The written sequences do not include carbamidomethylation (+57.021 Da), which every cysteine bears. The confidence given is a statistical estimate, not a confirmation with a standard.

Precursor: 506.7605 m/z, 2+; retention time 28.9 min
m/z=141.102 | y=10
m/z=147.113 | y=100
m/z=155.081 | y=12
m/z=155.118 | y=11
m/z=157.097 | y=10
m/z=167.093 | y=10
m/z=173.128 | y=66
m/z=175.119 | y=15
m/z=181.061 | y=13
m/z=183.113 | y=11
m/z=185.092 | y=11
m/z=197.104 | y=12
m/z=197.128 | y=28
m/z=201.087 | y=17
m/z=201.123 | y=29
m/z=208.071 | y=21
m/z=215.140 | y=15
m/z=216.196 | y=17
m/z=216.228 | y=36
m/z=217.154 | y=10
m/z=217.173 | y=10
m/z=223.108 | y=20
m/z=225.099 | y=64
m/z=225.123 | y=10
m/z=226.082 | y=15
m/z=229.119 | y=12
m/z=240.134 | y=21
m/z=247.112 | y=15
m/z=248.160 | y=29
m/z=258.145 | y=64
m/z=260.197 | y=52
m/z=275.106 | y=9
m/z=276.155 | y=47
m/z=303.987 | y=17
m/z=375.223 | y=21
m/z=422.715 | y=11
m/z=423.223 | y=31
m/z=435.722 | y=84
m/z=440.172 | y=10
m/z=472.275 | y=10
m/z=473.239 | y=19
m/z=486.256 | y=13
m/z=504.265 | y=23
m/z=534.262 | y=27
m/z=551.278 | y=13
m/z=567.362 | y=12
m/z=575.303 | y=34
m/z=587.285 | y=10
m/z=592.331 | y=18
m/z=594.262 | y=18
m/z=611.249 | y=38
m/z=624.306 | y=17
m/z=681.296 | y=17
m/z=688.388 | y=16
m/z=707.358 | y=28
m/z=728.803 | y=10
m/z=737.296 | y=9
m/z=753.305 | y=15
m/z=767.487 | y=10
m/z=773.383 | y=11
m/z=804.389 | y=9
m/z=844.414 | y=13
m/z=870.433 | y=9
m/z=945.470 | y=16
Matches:
  AAPGPM[Oxidation]PDLK, probability 0.80
  AAPGP[Oxidation]MPDLK, probability 0.10
Too few site-determining ions to place the modification firmly.
Source protein: Microtubule-associated protein tau (MAPT, P29172); Residues: 252-261; Species: Bos taurus
Ion assignments, assuming the first: 147.11 (y1) | 435.72 (y8^2) | 260.20 (y2) | 611.25 (internal PGPM[Oxidation]PD) | 375.22 (y3) | 240.13 (b3) | 773.38 (y7) | 472.28 (y4) | 870.43 (y8)

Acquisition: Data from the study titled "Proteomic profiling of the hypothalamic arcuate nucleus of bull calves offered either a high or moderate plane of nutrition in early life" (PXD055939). Taxon: Bos taurus. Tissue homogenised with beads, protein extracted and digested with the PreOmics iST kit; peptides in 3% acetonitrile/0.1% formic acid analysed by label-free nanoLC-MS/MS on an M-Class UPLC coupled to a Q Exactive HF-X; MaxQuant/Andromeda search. The sample: material: hypothalamic arcuate nucleus. The proteins were cleaved with trypsin. Frag. method: HCD.